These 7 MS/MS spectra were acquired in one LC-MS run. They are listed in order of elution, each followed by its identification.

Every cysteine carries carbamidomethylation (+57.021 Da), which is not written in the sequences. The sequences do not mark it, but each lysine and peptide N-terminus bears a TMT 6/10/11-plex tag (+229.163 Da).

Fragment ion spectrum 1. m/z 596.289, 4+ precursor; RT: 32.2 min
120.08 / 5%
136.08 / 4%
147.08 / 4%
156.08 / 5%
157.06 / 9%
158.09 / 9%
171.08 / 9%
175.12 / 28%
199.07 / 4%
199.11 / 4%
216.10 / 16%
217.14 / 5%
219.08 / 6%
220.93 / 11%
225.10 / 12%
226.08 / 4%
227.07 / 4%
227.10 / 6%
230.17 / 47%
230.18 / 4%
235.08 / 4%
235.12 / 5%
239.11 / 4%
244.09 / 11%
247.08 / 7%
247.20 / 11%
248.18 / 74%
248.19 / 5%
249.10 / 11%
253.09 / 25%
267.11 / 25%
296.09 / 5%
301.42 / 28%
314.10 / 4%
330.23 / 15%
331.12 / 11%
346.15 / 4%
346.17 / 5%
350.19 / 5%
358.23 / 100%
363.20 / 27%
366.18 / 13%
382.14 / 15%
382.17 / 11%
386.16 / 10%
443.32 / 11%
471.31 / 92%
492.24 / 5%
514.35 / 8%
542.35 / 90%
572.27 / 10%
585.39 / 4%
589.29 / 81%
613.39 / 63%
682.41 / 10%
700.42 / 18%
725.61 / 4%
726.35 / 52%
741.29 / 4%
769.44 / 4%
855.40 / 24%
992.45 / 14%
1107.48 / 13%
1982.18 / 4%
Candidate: QLAASSQDMIDHEHPESTR picked at isotope +1
Confidence: 95%
Not ruled out: QLAASSQ(+0.98)DMIDHEHPESTR [5%]
Deamidation and a 13C precursor both add about 1 Da.
Mods: only the fixed ones | Bonds covered: 13 of 18 | From protein: Spectrin beta chain (Sptbn2, Q68FG2) | Species: Mus musculus
Explained peaks, assuming the first: 175.12 (y1+ +R), 363.20 (y3+ +ST), 492.24 (y4+ +E), 589.29 (y5+ +P), 726.35 (y6+ +H), 855.40 (y7+ +E), 992.45 (y8+ +H), 1107.48 (y9+ +D), 358.23 (b1+ +Q), 471.31 (b2+ +L), 542.35 (b3+ +A), 613.39 (b4+ +A), 700.42 (b5+ +S), 158.09 (y1-NH3+), 346.17 (y3-NH3+), 572.27 (y5-NH3+), 682.41 (b5-H2O+), 769.44 (b6-H2O+), 330.23 (a1+), 443.32 (a2+), 514.35 (a3+), 585.39 (a4+), 199.11 (internal PE-CO), 216.10 (internal SQ), 219.08 (internal DM-CO), 225.10 (internal DH-CO), 227.10 (internal PE), 235.12 (internal HP), 239.11 (internal HE-CO), 244.09 (internal QD), 247.08 (internal DM), 249.10 (internal HE-H2O), 253.09 (internal DH), 267.11 (internal HE), 331.12 (internal SQD), 366.18 (internal IDH), 382.14 (internal DHE), 230.17 (whole tag)

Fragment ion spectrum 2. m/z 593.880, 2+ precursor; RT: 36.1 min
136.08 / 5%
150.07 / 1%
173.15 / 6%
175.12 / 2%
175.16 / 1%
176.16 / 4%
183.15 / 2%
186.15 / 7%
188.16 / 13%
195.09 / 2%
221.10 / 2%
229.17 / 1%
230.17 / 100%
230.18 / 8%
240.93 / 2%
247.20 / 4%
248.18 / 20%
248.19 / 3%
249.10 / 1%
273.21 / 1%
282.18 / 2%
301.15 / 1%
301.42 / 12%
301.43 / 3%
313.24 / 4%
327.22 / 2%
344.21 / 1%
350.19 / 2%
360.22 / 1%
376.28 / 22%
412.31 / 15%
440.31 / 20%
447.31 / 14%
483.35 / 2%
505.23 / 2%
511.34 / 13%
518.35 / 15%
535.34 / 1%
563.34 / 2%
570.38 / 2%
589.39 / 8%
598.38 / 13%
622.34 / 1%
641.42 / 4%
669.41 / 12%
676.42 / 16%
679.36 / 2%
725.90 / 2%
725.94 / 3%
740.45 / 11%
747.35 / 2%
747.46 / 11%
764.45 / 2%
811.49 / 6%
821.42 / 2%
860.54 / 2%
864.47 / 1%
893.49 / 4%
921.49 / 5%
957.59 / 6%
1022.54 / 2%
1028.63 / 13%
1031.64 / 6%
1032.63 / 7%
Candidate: PLASAAAK
Confidence: 99%
Mods: only the fixed ones | Bonds covered: 7 of 7 | From protein: Transportin-3 (Tnpo3, Q6P2B1) | Species: Mus musculus
Explained peaks: 376.28 (y1+ +K), 447.31 (y2+ +A), 518.35 (y3+ +A), 589.39 (y4+ +A), 676.42 (y5+ +S), 747.46 (y6+ +A), 860.54 (y7+ +L), 327.22 (b1+ +P), 440.31 (b2+ +L), 511.34 (b3+ +A), 598.38 (b4+ +S), 669.41 (b5+ +A), 740.45 (b6+ +A), 811.49 (b7+ +A), 412.31 (a2+), 483.35 (a3+), 570.38 (a4+), 641.42 (a5+), 301.15 (internal ASAA), 230.17 (whole tag)

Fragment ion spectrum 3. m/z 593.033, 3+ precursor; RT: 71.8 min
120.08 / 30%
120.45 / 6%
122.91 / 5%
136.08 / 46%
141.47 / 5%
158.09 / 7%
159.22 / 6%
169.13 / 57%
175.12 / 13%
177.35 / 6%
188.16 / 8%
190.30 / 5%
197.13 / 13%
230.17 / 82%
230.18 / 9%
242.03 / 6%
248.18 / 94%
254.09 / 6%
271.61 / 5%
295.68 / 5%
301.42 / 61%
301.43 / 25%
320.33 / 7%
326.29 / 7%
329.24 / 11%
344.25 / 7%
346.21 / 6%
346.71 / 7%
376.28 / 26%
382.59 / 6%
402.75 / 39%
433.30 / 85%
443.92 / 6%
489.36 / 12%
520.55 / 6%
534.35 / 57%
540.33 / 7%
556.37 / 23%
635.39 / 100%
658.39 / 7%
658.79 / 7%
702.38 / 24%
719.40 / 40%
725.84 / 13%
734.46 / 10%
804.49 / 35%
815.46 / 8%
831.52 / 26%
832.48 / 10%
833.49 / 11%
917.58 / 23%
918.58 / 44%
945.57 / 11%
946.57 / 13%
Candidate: REFGILPVTTGK picked at isotope +1
Confidence: 99%
Mods: only the fixed ones | Bonds covered: 8 of 11 | From protein: [F-actin]-monooxygenase MICAL2 (Mical2, Q8BML1) | Species: Mus musculus
Explained peaks: 376.28 (y1+ +K), 433.30 (y2+ +G), 534.35 (y3+ +T), 635.39 (y4+ +T), 734.46 (y5+ +V), 831.52 (y6+ +P), 719.40 (b4+), 832.48 (b5+ +I), 945.57 (b6+ +L), 702.38 (b4-NH3+), 815.46 (b5-NH3+), 804.49 (a5+), 917.58 (a6+), 120.08 (imm(F)), 230.17 (whole tag), 833.49 (b5+ M+1), 918.58 (a6+ M+1), 946.57 (b6+ M+1)

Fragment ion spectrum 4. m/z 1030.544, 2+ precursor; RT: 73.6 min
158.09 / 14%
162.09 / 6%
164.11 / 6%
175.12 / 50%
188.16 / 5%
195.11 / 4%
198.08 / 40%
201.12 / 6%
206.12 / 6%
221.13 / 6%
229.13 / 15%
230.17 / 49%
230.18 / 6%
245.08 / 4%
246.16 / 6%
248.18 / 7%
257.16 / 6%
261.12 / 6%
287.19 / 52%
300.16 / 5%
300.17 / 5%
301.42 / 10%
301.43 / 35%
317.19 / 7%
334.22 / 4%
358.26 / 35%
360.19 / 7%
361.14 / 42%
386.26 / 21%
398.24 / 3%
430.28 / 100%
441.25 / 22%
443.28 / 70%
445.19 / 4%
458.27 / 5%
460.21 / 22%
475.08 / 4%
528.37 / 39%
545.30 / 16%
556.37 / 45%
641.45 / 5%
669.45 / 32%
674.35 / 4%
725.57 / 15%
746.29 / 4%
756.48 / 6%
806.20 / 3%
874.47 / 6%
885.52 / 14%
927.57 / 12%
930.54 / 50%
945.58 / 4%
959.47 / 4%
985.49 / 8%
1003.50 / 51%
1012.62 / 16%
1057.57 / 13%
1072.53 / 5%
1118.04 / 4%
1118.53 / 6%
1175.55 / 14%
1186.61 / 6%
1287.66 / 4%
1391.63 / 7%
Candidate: GVGIISEGN(+0.98)ETVEDIAAR
Confidence: 99%
Mods: deamidation on N9 | Bonds covered: 17 of 17
Explained peaks: 175.12 (y1+ +R), 246.16 (y2+ +A), 317.19 (y3+ +A), 430.28 (y4+ +I), 545.30 (y5+ +D), 674.35 (y6+ +E), 874.47 (y8+ +TV), 1003.50 (y9+ +E), 1118.53 (y10+ +N(+0.98)), 1175.55 (y11+ +G), 1391.63 (y13+ +SE), 287.19 (b1+ +G), 386.26 (b2+ +V), 443.28 (b3+ +G), 556.37 (b4+ +I), 669.45 (b5+ +I), 756.48 (b6+ +S), 885.52 (b7+ +E), 1057.57 (b9+ +GN(+0.98)), 1186.61 (b10+ +E), 1287.66 (b11+ +T), 158.09 (y1-NH3+), 229.13 (y2-NH3+), 300.17 (y3-NH3+), 985.49 (y9-H2O+), 358.26 (a2+), 528.37 (a4+), 641.45 (a5+), 201.12 (internal IS), 245.08 (internal N(+0.98)E), 300.16 (internal DIA), 445.19 (internal N(+0.98)ETV), 230.17 (whole tag)

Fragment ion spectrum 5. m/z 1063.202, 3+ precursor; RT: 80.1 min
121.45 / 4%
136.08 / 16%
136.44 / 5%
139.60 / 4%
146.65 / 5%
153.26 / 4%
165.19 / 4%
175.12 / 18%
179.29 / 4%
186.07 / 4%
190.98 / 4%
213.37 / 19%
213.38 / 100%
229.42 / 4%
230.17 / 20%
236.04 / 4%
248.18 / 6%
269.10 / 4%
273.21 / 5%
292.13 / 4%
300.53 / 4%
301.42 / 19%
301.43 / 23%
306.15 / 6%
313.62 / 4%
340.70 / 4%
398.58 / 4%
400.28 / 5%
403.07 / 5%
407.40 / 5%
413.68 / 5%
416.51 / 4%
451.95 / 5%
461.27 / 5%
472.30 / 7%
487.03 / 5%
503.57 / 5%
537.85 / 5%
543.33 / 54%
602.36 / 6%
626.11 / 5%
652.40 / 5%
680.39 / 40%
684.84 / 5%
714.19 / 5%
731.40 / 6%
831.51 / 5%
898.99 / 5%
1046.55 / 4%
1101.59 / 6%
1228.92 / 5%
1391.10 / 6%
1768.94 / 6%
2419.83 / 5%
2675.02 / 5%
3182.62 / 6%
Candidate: ELAHYQQNQEADTSLQLQEEVQSLR picked at isotope +1
Confidence: 85%
Mods: only the fixed ones | Bonds covered: 7 of 24 | From protein: Unconventional myosin-Vb (Myo5b, P21271) | Species: Mus musculus
Explained peaks: 175.12 (y1+ +R), 602.36 (y5+), 731.40 (y6+ +E), 1101.59 (y9+ +LQE), 472.30 (b2+ +EL), 543.33 (b3+ +A), 680.39 (b4+ +H), 340.70 (b4++), 652.40 (a4+), 136.08 (imm(Y)), 230.17 (whole tag)

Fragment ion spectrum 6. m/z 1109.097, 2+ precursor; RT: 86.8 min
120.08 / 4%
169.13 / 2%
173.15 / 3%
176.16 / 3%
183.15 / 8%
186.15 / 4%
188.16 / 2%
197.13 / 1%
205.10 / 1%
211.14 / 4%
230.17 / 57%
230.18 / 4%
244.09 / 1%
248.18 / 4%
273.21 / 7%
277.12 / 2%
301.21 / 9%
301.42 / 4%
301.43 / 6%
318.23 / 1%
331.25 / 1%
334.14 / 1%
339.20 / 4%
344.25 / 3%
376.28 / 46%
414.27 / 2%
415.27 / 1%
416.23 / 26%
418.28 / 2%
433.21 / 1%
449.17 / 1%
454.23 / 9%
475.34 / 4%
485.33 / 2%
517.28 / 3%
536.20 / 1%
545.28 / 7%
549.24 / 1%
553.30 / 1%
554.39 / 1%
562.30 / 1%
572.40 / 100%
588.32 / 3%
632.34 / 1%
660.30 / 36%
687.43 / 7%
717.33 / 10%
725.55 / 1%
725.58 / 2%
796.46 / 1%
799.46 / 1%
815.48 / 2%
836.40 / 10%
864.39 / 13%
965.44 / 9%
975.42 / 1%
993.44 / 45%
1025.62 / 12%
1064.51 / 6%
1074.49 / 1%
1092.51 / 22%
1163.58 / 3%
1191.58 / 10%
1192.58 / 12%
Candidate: ADEDGFEVVPIQDPVK picked at isotope +1
Confidence: 99%
Mods: only the fixed ones | Bonds covered: 14 of 15 | From protein: pre-rRNA 2'-O-ribose RNA methyltransferase FTSJ3 (Ftsj3, Q9DBE9) | Species: Mus musculus
Explained peaks: 376.28 (y1+ +K), 475.34 (y2+ +V), 572.40 (y3+ +P), 687.43 (y4+ +D), 815.48 (y5+ +Q), 1025.62 (y7+ +PI), 301.21 (b1+ +A), 416.23 (b2+ +D), 545.28 (b3+ +E), 660.30 (b4+ +D), 717.33 (b5+ +G), 864.39 (b6+ +F), 993.44 (b7+ +E), 1092.51 (b8+ +V), 1191.58 (b9+ +V), 554.39 (y3-H2O+), 975.42 (b7-H2O+), 1074.49 (b8-H2O+), 273.21 (a1+), 517.28 (a3+), 836.40 (a6+), 965.44 (a7+), 1064.51 (a8+), 1163.58 (a9+), 169.13 (internal VP-CO), 183.15 (internal PI-CO), 197.13 (internal VP), 205.10 (internal GF), 211.14 (internal PI), 244.09 (internal QD), 277.12 (internal FE), 334.14 (internal GFE), 339.20 (internal PIQ), 433.21 (internal GFEV), 449.17 (internal EDGF), 454.23 (internal PIQD), 120.08 (imm(F)), 230.17 (whole tag), 1192.58 (b9+ M+1)

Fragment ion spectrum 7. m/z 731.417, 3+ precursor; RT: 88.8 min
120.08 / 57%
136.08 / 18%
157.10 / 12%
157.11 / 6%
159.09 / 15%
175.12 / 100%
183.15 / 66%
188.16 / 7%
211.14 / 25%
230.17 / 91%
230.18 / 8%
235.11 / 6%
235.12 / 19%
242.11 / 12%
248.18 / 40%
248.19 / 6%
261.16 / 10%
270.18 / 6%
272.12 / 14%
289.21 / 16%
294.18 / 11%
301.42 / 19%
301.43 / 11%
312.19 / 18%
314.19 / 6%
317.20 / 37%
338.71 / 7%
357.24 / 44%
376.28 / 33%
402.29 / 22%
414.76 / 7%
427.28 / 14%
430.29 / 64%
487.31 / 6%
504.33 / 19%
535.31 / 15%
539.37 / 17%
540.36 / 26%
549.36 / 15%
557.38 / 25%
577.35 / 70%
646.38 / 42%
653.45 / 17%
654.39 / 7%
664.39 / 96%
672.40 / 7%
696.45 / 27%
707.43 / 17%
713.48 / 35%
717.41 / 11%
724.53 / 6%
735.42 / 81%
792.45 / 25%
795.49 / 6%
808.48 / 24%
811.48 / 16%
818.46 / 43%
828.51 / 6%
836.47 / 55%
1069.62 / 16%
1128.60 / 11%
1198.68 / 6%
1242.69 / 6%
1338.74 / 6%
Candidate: SLFSATPLTTDDGVLLRR picked at isotope +1
Confidence: 99%
Mods: only the fixed ones | Bonds covered: 9 of 17 | From protein: Dual E2 ubiquitin-conjugating enzyme/E3 ubiquitin-protein ligase BIRC6 (Birc6, O88738) | Species: Mus musculus
Explained peaks: 175.12 (y1+ +R), 713.48 (y6+), 357.24 (y6++), 828.51 (y7+ +D), 414.76 (y7++), 317.20 (b1+ +S), 430.29 (b2+ +L), 577.35 (b3+ +F), 664.39 (b4+ +S), 735.42 (b5+ +A), 836.47 (b6+ +T), 157.11 (y1-H2O+), 314.19 (y2-NH3+), 427.28 (y3-NH3+), 540.36 (y4-NH3+), 696.45 (y6-NH3+), 811.48 (y7-NH3+), 1128.60 (y10-NH3+), 1338.74 (y12-NH3+), 646.38 (b4-H2O+), 717.41 (b5-H2O+), 818.46 (b6-H2O+), 289.21 (a1+), 402.29 (a2+), 549.36 (a3+), 707.43 (a5+), 808.48 (a6+), 157.10 (internal GV), 183.15 (internal PL-CO), 211.14 (internal PL), 235.11 (internal FS), 261.16 (internal LF), 270.18 (internal GVL), 272.12 (internal DGV), 294.18 (internal TPL-H2O), 312.19 (internal TPL), 120.08 (imm(F)), 230.17 (whole tag)

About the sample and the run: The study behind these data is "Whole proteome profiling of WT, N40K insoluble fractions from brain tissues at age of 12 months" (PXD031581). Biological source: Mus musculus. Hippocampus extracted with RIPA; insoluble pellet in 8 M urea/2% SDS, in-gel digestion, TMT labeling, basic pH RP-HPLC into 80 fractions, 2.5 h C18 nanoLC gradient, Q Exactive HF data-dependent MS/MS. Sample details: run type: fraction series; material: hippocampus; time: 12 months of age; extract: RIPA-insoluble fraction (8 M urea, 2% SDS); tmt mix: wild type and N40K transgenic; fraction: 25. Proteolytic enzyme: trypsin. MS2 spectra: HCD, acquired on Q Exactive HF.